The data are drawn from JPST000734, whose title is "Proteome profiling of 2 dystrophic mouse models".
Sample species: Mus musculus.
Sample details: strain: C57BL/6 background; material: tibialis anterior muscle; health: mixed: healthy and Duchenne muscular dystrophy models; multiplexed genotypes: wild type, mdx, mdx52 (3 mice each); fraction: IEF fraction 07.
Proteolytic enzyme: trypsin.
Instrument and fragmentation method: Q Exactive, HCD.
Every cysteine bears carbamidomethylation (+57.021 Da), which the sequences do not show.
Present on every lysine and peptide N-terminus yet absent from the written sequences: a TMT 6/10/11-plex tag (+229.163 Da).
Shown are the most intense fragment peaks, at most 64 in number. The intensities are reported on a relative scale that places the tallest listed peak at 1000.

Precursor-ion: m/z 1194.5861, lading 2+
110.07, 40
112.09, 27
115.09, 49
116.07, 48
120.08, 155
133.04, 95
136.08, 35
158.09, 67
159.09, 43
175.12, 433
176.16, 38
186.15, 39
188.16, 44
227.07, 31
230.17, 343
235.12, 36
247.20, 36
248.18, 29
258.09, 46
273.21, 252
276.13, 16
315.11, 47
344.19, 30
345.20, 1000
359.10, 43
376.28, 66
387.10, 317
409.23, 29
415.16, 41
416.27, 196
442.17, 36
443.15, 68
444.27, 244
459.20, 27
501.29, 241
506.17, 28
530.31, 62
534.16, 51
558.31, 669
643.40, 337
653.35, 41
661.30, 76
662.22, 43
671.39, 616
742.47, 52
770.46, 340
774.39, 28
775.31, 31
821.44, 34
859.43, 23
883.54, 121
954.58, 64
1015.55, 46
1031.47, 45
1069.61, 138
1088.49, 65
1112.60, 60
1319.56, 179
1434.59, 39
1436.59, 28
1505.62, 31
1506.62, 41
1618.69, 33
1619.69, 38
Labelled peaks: y(1) (175.12), y(5) (661.30), y(6) (774.39), y(8) (1031.47), y(9) (1088.49), y(11) (1319.56), y(12) (1434.59), y(13) (1505.62), b(1) (345.20), b(2) (444.27), b(3) (501.29), b(4) (558.31), b(5) (671.39), b(6) (770.46), b(7) (883.54), b(8) (954.58), b(9) (1069.61), y(1)-NH3 (158.09), y(3)-NH3 (459.20), a(2) (416.27), a(4) (530.31), a(5) (643.40), a(6) (742.47), PC internal (258.09), CGP internal (315.11), R-NH3 immonium (112.09), C(cam) immonium (133.04), W immonium (159.09), tag ion (230.17), y(13) M+1 (1506.62)
Top candidate: DVGGIVLAN(+0.98)ACGPCIGQWDR (very strong)
Modifications: deamidation on N9
Theoretical neutral mass: 2387.1565 Da
Mass error: +0.5 ppm
Backbone bonds with an ion: 14 of 19
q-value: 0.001
Taxon: Mus musculus
Order taken from the database: A10-C11, P13-C14, G16-D19